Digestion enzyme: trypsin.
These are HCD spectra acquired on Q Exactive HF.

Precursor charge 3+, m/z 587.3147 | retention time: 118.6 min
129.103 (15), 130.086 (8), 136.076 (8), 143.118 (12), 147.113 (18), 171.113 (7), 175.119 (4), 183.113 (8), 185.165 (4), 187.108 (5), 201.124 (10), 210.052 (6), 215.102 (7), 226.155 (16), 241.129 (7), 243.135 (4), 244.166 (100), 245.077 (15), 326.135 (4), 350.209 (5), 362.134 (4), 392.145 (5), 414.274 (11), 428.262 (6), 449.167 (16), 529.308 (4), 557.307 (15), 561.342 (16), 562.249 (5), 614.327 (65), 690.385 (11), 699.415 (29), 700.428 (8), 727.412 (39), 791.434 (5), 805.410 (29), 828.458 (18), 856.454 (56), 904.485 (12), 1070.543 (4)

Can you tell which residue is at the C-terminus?
Lysine [K].

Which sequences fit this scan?
1. TRVAEGLEVDEFGLPK, probability 0.99

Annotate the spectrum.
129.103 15 y1-H2O
130.086 8 y1-NH3
136.076 8 ?
143.118 12 internal-VA-CO
147.113 18 y1
171.113 7 internal-VA
175.119 4 ?
183.113 8 ?
185.165 4 ?
187.108 5 internal-VD-CO
201.124 10 ?
210.052 6 ?
215.102 7 internal-VD
226.155 16 y2-H2O
241.129 7 b2-NH3
243.135 4 internal-LE
244.166 100 y2
245.077 15 internal-DE
326.135 4 ?
350.209 5 ?
362.134 4 ?
392.145 5 internal-DEF
414.274 11 y4
428.262 6 b4
449.167 16 internal-DEFG
529.308 4 a5
557.307 15 b5
561.342 16 y5
562.249 5 ?
614.327 65 b6
690.385 11 y6
699.415 29 a7
700.428 8 ?
727.412 39 b7
791.434 5 ?
805.410 29 y7
828.458 18 a8
856.454 56 b8
904.485 12 y8
1070.543 4 b10